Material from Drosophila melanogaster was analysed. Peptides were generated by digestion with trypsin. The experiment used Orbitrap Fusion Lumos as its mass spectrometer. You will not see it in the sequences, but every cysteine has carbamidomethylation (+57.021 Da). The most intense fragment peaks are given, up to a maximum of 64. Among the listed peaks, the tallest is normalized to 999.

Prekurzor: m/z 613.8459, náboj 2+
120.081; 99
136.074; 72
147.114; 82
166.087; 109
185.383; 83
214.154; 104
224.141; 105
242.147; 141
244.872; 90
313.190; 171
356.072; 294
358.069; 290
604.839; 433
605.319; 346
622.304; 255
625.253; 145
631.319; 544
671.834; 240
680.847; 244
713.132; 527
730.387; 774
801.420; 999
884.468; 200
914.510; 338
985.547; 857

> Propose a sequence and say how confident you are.
QLALAVDQVNR, secure

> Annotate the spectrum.
214.154 (a2); 224.141 (b2-H2O); 313.190 (b3); 604.839 (p-H2O 2+); 631.319 (y5); 730.387 (y6); 801.420 (y7); 914.510 (y8); 985.547 (y9)

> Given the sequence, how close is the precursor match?
The m/z calculates to 613.8462, so the error is -0.5 ppm.

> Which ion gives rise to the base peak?
The peak at m/z 801.420 comes from y7, that is, the last 7 residues (AVDQVNR), charge 1+.